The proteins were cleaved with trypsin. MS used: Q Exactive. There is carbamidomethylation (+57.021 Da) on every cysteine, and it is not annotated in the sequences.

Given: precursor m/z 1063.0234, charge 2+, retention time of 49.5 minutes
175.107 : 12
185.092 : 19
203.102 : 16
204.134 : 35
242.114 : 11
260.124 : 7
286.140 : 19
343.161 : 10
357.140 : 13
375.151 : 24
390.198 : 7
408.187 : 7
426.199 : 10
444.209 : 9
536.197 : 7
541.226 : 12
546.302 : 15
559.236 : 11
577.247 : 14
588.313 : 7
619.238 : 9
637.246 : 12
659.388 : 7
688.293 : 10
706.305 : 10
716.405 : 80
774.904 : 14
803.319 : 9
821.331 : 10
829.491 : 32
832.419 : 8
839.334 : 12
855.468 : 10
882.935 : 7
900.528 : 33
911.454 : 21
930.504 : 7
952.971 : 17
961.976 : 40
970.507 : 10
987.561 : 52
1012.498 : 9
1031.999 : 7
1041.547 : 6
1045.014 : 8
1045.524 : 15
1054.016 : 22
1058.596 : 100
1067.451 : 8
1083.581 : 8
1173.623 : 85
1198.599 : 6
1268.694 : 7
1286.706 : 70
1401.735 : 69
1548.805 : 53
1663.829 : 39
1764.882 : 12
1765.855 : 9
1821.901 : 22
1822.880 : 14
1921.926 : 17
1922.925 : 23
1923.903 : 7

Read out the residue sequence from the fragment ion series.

Precursor: m/z 1063.0234; charge: 2+; neutral mass: 2124.032 Da.

y series, C-terminal end first, starting from the mass of water plus a proton (19.018):
y2 204.134: +185.116 = maybe G + K; order not shown
y? 390.198: +186.064 = maybe W, or A + D, or E + G; order not shown
y? 546.302: +156.104 = R
y? 659.388: +113.086 = L/I
y? 716.405: +57.017 = G
y? 829.491: +113.086 = L/I
y? 900.528: +71.037 = A
y? 987.561: +87.033 = S
y? 1058.596: +71.035 = A
y? 1173.623: +115.027 = D
y? 1286.706: +113.083 = L/I
y? 1401.735: +115.029 = D
y? 1548.805: +147.070 = F
y? 1663.829: +115.024 = D
y? 1764.882: +101.053 = T
y? 1821.901: +57.019 = G
Spacing between the final y ion and MH+: 303.14 = maybe M(+15.99) + R; order not shown

Series: b; read from: N-terminus; start: a proton (1.007):
b2 203.102: +202.095 = maybe A + M, or T + T; order not shown
b? 577.247: +374.145 = a gap of unknown composition
b? 839.334: +262.087 = maybe D + F, or M + M; order not shown
b? 1067.451: +228.117 = maybe D + L/I, or E + V; order not shown
b? 1921.926: +854.475 = a gap of unknown composition
From the last b ion to the whole peptide (MH+, less water): 185.10 = maybe G + K; order not shown

Given the precursor mass, the b ion at 203.102 and the y ion at 1821.901 break bonds that are 101.04 apart: T

From these steps alone: <gap 202.095>TGTDFDLDASALGLR<gap 186.064><gap 185.116>. Each L may be isoleucine.

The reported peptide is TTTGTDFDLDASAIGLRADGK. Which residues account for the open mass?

Gap 202.095 -> TT (202.095)
Gap 186.064 -> AD (186.064)
Gap 185.116 -> GK (185.116)
Total: 2124.033 Da calculated, 2124.032 Da from the precursor.

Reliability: 99%
Fragment annotation: 175.107 a2, 185.092 b2-18, 203.102 b2, 204.134 y2, 242.114 internal TTG-18, 260.124 internal TTG, 286.140 b3-18, 343.161 b4-18, 375.151 internal TGTD, 390.198 y4, 444.209 b5-18, 546.302 y5, 559.236 b6-18, 577.247 b6, 659.388 y6, 706.305 b7-18, 716.405 y7, 774.904 y15^2, 821.331 b8-18, 829.491 y8, 832.419 y16^2, 839.334 b8, 882.935 y17^2, 900.528 y9, 911.454 y18^2, 952.971 y19-18^2, 961.976 y19^2, 987.561 y10, 1012.498 y20^2, 1054.016 precursor-18^2, 1058.596 y11, 1067.451 b10, 1173.623 y12, 1268.694 y13-18, 1286.706 y13, 1401.735 y14, 1548.805 y15, 1663.829 y16, 1764.882 y17, 1821.901 y18, 1921.926 b19, 1922.925 b19 M+1